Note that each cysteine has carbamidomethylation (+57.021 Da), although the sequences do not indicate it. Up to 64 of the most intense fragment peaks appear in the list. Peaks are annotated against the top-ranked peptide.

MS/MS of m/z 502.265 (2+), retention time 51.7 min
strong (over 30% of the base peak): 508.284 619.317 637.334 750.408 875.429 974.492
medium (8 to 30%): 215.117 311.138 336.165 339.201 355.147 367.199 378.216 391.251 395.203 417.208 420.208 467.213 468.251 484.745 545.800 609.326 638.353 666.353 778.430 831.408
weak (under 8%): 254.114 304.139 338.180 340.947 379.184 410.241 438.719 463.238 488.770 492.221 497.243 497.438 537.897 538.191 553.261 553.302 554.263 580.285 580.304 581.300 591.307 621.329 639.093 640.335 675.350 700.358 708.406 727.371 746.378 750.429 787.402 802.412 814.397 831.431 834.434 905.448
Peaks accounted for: [(254.114, "b3+"), (338.180, "y2+"), (339.201, "a4+"), (367.199, "b4+"), (395.203, "y3+"), (508.284, "y4+"), (591.307, "b6-H2O+"), (609.326, "b6+"), (619.317, "y5-H2O+"), (637.334, "y5+"), (638.353, "a7+"), (666.353, "b7+"), (750.408, "y6+")]
Best candidate: GVD[-18.0106]IELGYR
Match confidence: 0.80

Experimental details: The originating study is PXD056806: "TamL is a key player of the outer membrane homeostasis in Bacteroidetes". The sample was obtained from Flavobacterium johnsoniae. Recorded for this sample: medium: CYE medium. Proteins were digested with trypsin. Tandem mass spectra were obtained on timsTOF Pro.